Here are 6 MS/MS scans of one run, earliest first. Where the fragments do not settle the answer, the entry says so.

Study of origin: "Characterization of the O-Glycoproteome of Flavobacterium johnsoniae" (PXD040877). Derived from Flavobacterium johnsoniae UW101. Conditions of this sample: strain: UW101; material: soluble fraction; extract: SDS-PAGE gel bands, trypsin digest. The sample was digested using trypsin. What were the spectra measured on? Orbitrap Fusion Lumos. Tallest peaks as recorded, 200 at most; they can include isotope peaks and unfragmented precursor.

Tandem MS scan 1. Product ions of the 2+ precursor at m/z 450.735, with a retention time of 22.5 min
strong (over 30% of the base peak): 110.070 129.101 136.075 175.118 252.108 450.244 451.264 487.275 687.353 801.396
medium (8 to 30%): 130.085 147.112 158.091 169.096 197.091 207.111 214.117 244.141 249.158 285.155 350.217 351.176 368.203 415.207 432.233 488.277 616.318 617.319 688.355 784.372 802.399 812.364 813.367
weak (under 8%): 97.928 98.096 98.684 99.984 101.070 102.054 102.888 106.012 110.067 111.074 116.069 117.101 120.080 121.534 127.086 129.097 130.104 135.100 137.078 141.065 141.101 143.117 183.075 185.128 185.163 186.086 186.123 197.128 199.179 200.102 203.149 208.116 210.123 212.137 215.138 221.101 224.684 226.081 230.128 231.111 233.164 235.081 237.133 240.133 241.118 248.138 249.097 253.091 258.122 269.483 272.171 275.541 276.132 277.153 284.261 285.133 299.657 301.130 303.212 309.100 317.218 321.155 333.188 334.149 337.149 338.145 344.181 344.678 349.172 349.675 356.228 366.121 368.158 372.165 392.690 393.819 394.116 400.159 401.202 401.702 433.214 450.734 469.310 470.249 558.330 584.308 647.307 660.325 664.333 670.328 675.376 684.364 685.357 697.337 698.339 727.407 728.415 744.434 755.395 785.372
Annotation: 102.054: immonium E | 110.070: immonium H | 111.074: immonium H+i | 120.080: immonium F | 186.123: a2 | 197.091: b2-17 | 203.149: y1 | 214.117: b2 | 276.132: b5(2+) | 285.155: b3 | 299.657: y4-18(2+) | 333.188: y2-17 | 338.145: int AEH | 344.181: y5(2+) | 350.217: y2 | 392.690: y6-17(2+) | 401.202: y6(2+) | 401.702: y6(2+)+i | 450.734: p(2+) | 470.249: y3-17 | 487.275: y3 | 488.277: y3+i | 616.318: y4 | 617.319: y4+i | 670.328: y5-17 | 687.353: y5 | 688.355: y5+i | 784.372: y6-17 | 785.372: y6-17+i | 801.396: y6 | 802.399: y6+i
Candidate: VNAEHFR[+28.0313] (prob. 0.75)

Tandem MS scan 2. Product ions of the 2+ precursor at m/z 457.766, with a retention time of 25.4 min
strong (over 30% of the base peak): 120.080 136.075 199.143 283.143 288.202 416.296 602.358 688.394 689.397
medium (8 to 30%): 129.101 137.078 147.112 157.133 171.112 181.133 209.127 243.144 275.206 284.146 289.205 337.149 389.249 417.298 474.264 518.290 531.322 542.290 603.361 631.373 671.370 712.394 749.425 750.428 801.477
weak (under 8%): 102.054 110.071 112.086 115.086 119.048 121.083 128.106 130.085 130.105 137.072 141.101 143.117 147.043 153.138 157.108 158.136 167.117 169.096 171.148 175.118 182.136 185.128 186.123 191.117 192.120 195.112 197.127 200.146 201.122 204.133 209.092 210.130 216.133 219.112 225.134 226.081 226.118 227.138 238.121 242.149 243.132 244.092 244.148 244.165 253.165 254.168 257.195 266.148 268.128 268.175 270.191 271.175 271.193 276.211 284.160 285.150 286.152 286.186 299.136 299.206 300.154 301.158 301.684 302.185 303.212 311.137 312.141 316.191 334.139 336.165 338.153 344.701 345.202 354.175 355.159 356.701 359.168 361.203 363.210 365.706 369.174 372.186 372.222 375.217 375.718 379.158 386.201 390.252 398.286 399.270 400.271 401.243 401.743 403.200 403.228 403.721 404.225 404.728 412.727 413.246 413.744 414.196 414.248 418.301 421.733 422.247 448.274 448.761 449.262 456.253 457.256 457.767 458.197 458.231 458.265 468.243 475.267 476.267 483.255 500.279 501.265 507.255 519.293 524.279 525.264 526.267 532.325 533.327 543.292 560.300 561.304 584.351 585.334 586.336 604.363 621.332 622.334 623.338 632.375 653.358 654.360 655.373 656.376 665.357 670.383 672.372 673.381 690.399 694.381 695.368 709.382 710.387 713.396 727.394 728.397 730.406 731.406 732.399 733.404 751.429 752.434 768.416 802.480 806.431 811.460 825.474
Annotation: 102.054: immonium E | 129.101: y1-18 | 130.085: y1-17 | 130.105: y1-18+i | 147.112: y1 | 199.143: a2 | 200.146: a2+i | 209.127: b2-18 | 210.130: b2-18+i | 227.138: b2 | 257.195: y2-18 | 266.148: b3-18 | 275.206: y2 | 276.211: y2+i | 284.160: b3 | 300.154: int GLE | 301.158: int GLE+i | 316.191: y5(2+) | 344.701: y6(2+) | 345.202: y6(2+)+i | 354.175: int ENK-18 | 372.186: int ENK | 372.222: y3-17 | 389.249: y3 | 390.252: y3+i | 401.243: y7(2+) | 401.743: y7(2+)+i | 414.196: int GLEN | 448.761: p-18(2+) | 449.262: p-18(2+)+i | 457.767: p(2+) | 458.265: p(2+)+i | 500.279: y4-18 | 501.265: y4-17 | 518.290: y4 | 519.293: y4+i | 631.373: y5 | 632.375: y5+i | 670.383: y6-18 | 671.370: y6-17 | 672.372: y6-17+i | 673.381: y6-17+2i | 688.394: y6 | 689.397: y6+i | 690.399: y6+2i | 768.416: b7 | 801.477: y7 | 802.480: y7+i
Candidate: [+42.0106]-ALGLENKK (prob. 0.85)
Calculated monoisotopic mass: 913.5233 Da | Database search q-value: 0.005

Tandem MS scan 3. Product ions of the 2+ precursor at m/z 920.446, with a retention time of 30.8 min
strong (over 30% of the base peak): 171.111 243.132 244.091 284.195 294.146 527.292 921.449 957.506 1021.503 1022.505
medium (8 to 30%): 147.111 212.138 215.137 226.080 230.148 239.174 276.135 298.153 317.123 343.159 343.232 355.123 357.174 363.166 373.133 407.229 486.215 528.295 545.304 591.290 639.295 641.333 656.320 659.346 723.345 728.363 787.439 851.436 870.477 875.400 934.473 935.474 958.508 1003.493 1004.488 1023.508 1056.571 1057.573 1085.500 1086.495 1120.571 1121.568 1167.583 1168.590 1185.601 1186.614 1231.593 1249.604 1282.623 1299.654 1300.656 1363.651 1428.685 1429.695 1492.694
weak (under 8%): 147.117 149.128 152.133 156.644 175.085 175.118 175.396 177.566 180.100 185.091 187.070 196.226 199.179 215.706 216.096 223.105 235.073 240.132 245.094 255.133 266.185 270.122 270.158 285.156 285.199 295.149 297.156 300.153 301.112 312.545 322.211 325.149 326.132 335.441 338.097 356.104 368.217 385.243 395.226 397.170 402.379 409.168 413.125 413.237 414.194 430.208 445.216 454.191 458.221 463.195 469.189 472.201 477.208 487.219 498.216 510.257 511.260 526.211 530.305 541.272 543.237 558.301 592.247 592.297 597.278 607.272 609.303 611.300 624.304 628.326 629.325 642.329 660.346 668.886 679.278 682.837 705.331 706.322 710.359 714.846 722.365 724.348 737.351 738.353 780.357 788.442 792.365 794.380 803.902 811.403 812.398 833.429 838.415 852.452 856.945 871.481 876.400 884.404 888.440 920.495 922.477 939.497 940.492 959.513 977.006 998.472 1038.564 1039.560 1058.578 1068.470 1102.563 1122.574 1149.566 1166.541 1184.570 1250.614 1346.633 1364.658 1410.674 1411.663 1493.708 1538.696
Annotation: 147.111: y1 | 171.111: b2 | 266.185: b3-18 | 284.195: b3 | 285.199: b3+i | 325.149: int NEV-18 | 343.159: int NEV | 355.123: int ENE-18 | 357.174: int IEN | 363.166: int SM[+15.9949]K | 373.133: int ENE | 385.243: a4 | 395.226: b4-18 | 413.237: b4 | 463.195: int WLM[+31.9898] | 472.201: int ENEV | 477.208: int SM[+15.9949]KN | 486.215: int IENE | 487.219: int IENE+i | 510.257: b5-17 | 591.290: y4-18 | 592.297: y4-18+i | 609.303: y4 | 628.326: a6 | 639.295: b6-17 | 656.320: b6 | 705.331: y11-18(2+) | 706.322: y5-17 | 723.345: y5 | 724.348: y5+i | 851.436: y6 | 934.473: y7-64 | 935.474: y7-64+i | 998.472: y7 | 1021.503: y8-64 | 1022.505: y8-64+i | 1023.508: y8-64+2i | 1068.470: y8-17 | 1085.500: y8 | 1086.495: y8+i | 1120.571: y9-64 | 1121.568: y9-64+i | 1122.574: y9-64+2i | 1184.570: y9 | 1231.593: b11 | 1363.651: y11-64 | 1364.658: y11-64+i | 1492.694: y12-64 | 1493.708: y12-64+i | 1538.696: y12-18
Candidate: GIIENEVSM[+15.9949]KNWLM[+31.9898]K (prob. 0.60); or GIIENEVSM[+15.9949]KNW[+31.9898]LMK (prob. 0.15)
Localization is not certain.

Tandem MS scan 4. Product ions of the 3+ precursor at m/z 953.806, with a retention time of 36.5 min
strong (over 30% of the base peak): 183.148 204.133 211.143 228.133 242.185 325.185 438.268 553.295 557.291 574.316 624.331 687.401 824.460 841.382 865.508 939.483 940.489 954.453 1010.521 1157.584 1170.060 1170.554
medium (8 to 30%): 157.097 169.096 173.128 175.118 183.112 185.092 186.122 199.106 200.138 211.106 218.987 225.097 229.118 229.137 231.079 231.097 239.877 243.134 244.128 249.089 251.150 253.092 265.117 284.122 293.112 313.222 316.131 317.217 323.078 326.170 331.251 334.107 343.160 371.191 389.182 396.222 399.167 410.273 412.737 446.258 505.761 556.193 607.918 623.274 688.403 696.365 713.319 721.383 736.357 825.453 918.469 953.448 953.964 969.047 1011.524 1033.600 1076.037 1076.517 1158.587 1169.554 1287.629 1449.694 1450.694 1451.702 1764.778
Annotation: 186.122: y2-18 | 204.133: y2 | 242.185: b2 | 284.122: int DPA | 313.222: b3 | 316.131: int PAM[+15.9949] | 317.217: y3 | 325.185: int PLN | 326.170: int LDP | 343.160: int NLD | 371.191: int IQE | 396.222: int APLN | 410.273: b4 | 412.737: y7(2+) | 438.268: int PLNL | 446.258: y4 | 505.761: y9(2+) | 553.295: int PLNLD | 557.291: y5-17 | 574.316: y5 | 687.401: y6 | 688.403: y6+i | 824.460: y7 | 865.508: b8 | 939.483: y8 | 940.489: y8+i | 1010.521: y9 | 1011.524: y9+i | 1033.600: b10 | 1157.584: y10 | 1158.587: y10+i | 1449.694: y12 | 1450.694: y12+i | 1451.702: y12+2i
Candidate: LKAPLNLDPAM[+15.9949]TEYEFAN[+0.9840]HIQELGK (prob. 0.98)
Calculated monoisotopic mass: 2858.4160 Da | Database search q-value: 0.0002

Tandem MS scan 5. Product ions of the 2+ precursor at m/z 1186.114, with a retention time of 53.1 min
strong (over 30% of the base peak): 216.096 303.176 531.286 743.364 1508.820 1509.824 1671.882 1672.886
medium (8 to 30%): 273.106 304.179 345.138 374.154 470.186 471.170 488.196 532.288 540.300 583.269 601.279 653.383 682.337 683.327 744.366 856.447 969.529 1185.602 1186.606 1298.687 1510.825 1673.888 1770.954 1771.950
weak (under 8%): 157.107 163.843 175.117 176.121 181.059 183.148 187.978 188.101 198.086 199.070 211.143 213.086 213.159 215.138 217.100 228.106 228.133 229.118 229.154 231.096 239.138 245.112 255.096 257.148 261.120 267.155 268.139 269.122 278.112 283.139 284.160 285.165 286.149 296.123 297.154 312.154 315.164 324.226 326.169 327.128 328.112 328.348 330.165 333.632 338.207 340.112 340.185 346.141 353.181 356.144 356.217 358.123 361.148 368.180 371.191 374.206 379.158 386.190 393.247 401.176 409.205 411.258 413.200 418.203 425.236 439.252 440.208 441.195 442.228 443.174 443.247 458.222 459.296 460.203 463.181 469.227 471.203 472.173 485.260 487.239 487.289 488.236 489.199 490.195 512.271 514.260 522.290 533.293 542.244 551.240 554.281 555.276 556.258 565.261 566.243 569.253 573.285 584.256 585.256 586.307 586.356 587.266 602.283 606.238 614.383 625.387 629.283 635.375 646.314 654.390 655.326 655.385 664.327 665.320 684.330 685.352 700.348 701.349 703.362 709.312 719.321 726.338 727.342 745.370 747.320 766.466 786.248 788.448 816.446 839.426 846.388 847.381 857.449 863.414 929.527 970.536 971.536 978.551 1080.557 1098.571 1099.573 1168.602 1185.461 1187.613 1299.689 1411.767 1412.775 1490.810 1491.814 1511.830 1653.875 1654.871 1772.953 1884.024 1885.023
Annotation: 157.107: y1-18 | 175.117: y1 | 176.121: y1+i | 183.148: int PL-28 | 188.101: a2 | 198.086: b2-18 | 199.070: b2-17 | 211.143: int PL | 213.086: int PD | 213.159: int LV | 216.096: b2 | 217.100: b2+i | 229.118: int DL | 229.154: int E[+14.0157]L-28 | 231.096: int TE | 239.138: int E[+14.0157]L-18 | 245.112: int EE[+14.0157]-28 | 255.096: int EE[+14.0157]-18 | 257.148: int E[+14.0157]L | 261.120: int YP | 273.106: int EE[+14.0157] | 285.165: y2-18 | 286.149: y2-17 | 303.176: y2 | 304.179: y2+i | 312.154: int LSE-18 | 324.226: int PLL | 326.169: int IPD | 327.128: b3-18 | 328.112: b3-17 | 330.165: int LSE | 338.207: int E[+14.0157]LV-18 | 345.138: b3 | 346.141: b3+i | 356.144: int TEE[+14.0157]-18 | 356.217: int E[+14.0157]LV | 368.180: int EE[+14.0157]L-18 | 374.154: int TEE[+14.0157] | 374.206: int YPL | 386.190: int EE[+14.0157]L | 401.176: y3-17 | 411.258: int PLLS | 418.203: y3 | 439.252: int IIPD | 441.195: int PDLD | 443.247: int LLSE | 460.203: a4 | 470.186: b4-18 | 471.170: b4-17 | 472.173: b4-17+i | 485.260: int EE[+14.0157]LV | 487.239: int TEE[+14.0157]L | 487.289: int YPLL | 488.196: b4 | 489.199: b4+i | 514.260: y4-17 | 531.286: y4 | 532.288: y4+i | 533.293: y4+2i | 540.300: int PLLSE | 569.253: int PDLDQ | 573.285: a5 | 583.269: b5-18 | 584.256: b5-17 | 585.256: b5-17+i | 601.279: b5 | 602.283: b5+i | 629.283: y5-17 | 646.314: y5 | 653.383: int PLLSEI | 654.390: int PLLSEI+i | 682.337: b6-18 | 683.327: b6-17 | 684.330: b6-17+i | 700.348: b6 | 701.349: b6+i | 726.338: y6-17 | 727.342: y6-17+i | 743.364: y6 | 744.366: y6+i | 745.370: y6+2i | 839.426: y7-17 | 846.388: b7-17 | 856.447: y7 | 857.449: y7+i | 863.414: b7 | 969.529: y8 | 970.536: y8+i | 971.536: y8+2i | 1080.557: y9-18 | 1098.571: y9 | 1099.573: y9+i | 1298.687: y11 | 1299.689: y11+i | 1411.767: y12 | 1412.775: y12+i | 1490.810: y13-18 | 1491.814: y13-18+i | 1508.820: y13 | 1509.824: y13+i | 1510.825: y13+2i | 1511.830: y13+3i | 1653.875: y14-18 | 1654.871: y14-18+i | 1671.882: y14 | 1672.886: y14+i | 1673.888: y14+2i | 1770.954: y15 | 1771.950: y15+i | 1772.953: y15+2i | 1884.024: y16 | 1885.023: y16+i
Candidate: NTEE[+14.0157]LVYPLLSEIIPDLDQR (prob. 0.90)
Calculated monoisotopic mass: 2370.2319 Da | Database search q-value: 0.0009

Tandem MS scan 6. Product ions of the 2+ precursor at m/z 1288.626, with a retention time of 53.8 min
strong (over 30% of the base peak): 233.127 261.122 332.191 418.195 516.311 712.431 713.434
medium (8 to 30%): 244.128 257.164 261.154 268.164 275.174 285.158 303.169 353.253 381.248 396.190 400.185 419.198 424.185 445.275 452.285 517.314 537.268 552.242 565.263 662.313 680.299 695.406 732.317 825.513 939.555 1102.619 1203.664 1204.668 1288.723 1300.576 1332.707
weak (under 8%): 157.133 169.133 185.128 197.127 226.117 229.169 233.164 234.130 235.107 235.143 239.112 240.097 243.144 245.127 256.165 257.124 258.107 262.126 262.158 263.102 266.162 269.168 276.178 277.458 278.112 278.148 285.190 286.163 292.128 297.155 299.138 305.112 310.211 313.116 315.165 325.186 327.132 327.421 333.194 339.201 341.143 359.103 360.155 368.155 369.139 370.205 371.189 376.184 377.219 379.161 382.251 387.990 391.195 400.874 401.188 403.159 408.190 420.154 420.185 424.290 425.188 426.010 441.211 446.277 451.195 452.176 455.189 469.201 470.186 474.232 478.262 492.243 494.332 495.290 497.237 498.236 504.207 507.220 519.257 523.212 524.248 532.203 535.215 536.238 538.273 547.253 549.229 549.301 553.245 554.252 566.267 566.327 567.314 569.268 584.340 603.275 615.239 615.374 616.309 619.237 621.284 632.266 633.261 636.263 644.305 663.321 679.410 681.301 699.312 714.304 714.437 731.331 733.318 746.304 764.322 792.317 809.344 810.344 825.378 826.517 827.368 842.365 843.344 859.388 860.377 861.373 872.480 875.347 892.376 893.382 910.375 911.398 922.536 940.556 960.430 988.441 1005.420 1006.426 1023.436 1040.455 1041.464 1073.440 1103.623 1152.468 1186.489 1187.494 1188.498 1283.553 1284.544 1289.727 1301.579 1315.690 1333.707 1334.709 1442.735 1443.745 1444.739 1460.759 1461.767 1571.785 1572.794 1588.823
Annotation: 157.133: int AL-28 | 169.133: int PV-28 | 185.128: int AL | 197.127: int PV | 233.127: int PY-28 | 234.130: int PY-28+i | 235.107: int FD-28 | 240.097: int QE-18 | 243.144: y2-18 | 244.128: y2-17 | 245.127: int FP | 256.165: int ALA | 257.124: int QQ | 258.107: int QE | 261.122: int PY | 261.154: y2 | 262.126: int PY+i | 262.158: y2+i | 263.102: int FD | 268.164: int PVA | 269.168: int PVA+i | 275.174: a2 | 276.178: a2+i | 278.112: int YN | 285.158: b2-18 | 286.163: b2-18+i | 292.128: int YQ | 299.138: int YY-28 | 303.169: b2 | 310.211: int LPV | 315.165: y3-17 | 325.186: int NLP | 327.132: int YY | 332.191: y3 | 333.194: y3+i | 360.155: int DFP | 370.205: int ALAN | 379.161: int TYN | 381.248: int LPVA | 382.251: int LPVA+i | 391.195: int YNL | 400.185: b3-18 | 401.188: b3-18+i | 408.190: int FPY | 418.195: b3 | 419.198: b3+i | 420.185: int YQQ | 424.185: int PYY | 425.188: int PYY+i | 445.275: y4 | 446.277: y4+i | 452.285: int PVALA | 455.189: int YYQ | 492.243: int TYNL | 507.220: int FDFP | 516.311: y5 | 517.314: y5+i | 537.268: a4 | 538.273: a4+i | 547.253: b4-18 | 549.229: int YQQE | 552.242: int PYYQ | 553.245: int PYYQ+i | 554.252: int PYYQ+2i | 565.263: b4 | 566.267: b4+i | 566.327: int PVALAN | 615.374: y6 | 644.305: b5-18 | 662.313: b5 | 663.321: b5+i | 680.299: int PYYQQ | 681.301: int PYYQQ+i | 695.406: y7-17 | 712.431: y7 | 713.434: y7+i | 714.437: y7+2i | 809.344: int PYYQQE | 810.344: int PYYQQE+i | 825.378: b6 | 825.513: y8 | 826.517: y8+i | 922.536: y9-17 | 939.555: y9 | 940.556: y9+i | 988.441: b7 | 1102.619: y10 | 1103.623: y10+i | 1203.664: y11 | 1204.668: y11+i | 1315.690: y12-17 | 1332.707: y12 | 1333.707: y12+i | 1334.709: y12+2i | 1443.745: y13-17 | 1444.739: y13-17+i | 1460.759: y13 | 1461.767: y13+i | 1571.785: y14-17 | 1572.794: y14-17+i | 1588.823: y14
Candidate: [+42.0106]-LFDFPYYQQETYNLPVALANK (prob. 0.85)
Calculated monoisotopic mass: 2575.2635 Da | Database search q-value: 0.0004